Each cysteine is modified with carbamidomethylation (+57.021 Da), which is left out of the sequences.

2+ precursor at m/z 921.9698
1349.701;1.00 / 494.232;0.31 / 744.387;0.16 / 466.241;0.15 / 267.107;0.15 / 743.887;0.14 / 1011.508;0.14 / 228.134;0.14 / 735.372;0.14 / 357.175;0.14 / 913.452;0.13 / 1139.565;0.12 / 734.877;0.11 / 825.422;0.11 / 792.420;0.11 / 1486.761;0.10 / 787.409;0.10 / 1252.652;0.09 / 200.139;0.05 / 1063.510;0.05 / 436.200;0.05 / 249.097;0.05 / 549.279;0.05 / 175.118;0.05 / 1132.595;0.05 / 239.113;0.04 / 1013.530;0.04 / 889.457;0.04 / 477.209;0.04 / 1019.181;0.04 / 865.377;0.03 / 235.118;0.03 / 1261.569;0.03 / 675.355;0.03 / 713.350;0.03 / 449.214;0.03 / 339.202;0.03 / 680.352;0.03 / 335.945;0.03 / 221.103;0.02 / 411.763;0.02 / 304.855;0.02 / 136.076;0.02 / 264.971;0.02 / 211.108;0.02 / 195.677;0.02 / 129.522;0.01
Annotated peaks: y1 +R 175.118, y3 +TC 436.200, y4 +I 549.279, y6 +LY 825.422, y7 +W 1011.508, y8 +Q 1139.565, y9 +I 1252.652, y10 +P 1349.701, y10(2+) 675.355, y11 +H 1486.761, y11(2+) 743.887, b2 +NL 228.134, b3 +E 357.175, b4 +H 494.232, y11-H2O(2+) 734.877, y11-NH3(2+) 735.372, b2-NH3 211.108, b4-NH3 477.209, a2 200.139, a4 466.241, precursor-NH3(2+) 913.452, int HP 235.118, int EH-CO 239.113, int EH-H2O 249.097, int EH 267.107, int PIQ 339.202, imm. Y 136.076, y11(2+) M+1 744.387
Best hit: NLEHPIQWLYITCR, probability 0.99
PTMs: only the fixed ones; Monoisotopic mass: 1841.9247 Da; Precursor mass error: +0.2 ppm; Cleavages seen: 10 of 13; From protein: Nuclear envelope integral membrane protein 1 (NEMP1, O14524); Observed mass: 1841.925 Da

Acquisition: The material is from Homo sapiens. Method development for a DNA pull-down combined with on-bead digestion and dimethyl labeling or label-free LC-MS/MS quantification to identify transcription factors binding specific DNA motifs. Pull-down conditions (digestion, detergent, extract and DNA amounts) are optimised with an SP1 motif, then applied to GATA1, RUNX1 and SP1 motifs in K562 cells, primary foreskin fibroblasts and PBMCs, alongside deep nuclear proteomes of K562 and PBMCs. Recorded for this sample: strain: K562; treatment: none (nuclear proteome); extract: nuclear extract, FASP digest; method: label-free, SAX fractionation; fraction: SAX pH 5. Cleavage enzyme: trypsin. Fragmentation method: HCD.